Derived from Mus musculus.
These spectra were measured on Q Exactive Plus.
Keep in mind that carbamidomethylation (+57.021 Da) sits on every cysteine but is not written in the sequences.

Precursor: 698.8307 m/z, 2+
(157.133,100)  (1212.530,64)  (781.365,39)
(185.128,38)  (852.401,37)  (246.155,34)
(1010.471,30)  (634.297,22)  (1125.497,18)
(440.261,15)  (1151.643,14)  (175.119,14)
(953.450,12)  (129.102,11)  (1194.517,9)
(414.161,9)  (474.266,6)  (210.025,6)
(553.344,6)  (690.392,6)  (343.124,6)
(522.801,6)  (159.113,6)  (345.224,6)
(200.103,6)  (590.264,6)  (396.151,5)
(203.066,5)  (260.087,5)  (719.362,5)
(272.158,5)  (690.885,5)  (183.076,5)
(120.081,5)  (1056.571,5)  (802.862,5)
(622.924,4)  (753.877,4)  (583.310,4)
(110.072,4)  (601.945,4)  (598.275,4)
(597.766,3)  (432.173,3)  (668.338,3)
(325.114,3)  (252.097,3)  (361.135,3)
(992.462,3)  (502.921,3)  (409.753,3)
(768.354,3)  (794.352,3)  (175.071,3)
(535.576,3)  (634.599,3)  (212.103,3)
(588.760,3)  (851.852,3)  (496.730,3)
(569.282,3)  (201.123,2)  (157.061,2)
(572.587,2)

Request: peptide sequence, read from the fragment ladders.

Precursor m/z 698.8307 at 2+ works out to 1395.647 Da neutral mass.

y series, C-terminal end first, starting from the mass of water plus a proton (19.018):
y1 175.119: +156.101 = R
y2 246.155: +71.036 = A
y3 345.224: +99.069 = V
y4 474.266: +129.042 = E
y5 634.297: +160.031 = C(+57.02)
y6 781.365: +147.068 = F
y7 852.401: +71.036 = A
y8 953.450: +101.049 = T
y9 1010.471: +57.021 = G
y10 1125.497: +115.026 = D
y11 1212.530: +87.033 = S
From the final y ion to the full peptide (MH+): 184.12 = a gap that may be A + L/I (this step gives no order)

b series, read from the N-terminus, starting from a proton (1.007):
b2 185.128: +184.121 = a gap that may be A + L/I (this step gives no order)
b3 272.158: +87.030 = S

Partial sequence: <gap 184.121>SDGTAFCEVAR.

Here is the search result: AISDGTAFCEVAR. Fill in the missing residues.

Gap 184.121 -> AI (184.121)
Total: 1395.645 Da calculated, 1395.647 Da from the precursor.

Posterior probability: 0.99
Annotated peaks: 175.12 -> y1, 246.16 -> y2, 345.22 -> y3, 474.27 -> y4, 634.30 -> y5, 781.37 -> y6, 852.40 -> y7, 953.45 -> y8, 1010.47 -> y9, 1125.50 -> y10, 1212.53 -> y11, 185.13 -> b2, 272.16 -> b3, 992.46 -> y9-18, 496.73 -> y9-18^2, 1194.52 -> y11-18, 597.77 -> y11-18^2, 157.13 -> a2, 175.07 -> int SD-28, 201.12 -> int IS, 203.07 -> int SD, 260.09 -> int SDG, 361.14 -> int SDGT, 120.08 -> imm F, 598.28 -> y11-18^2 M+1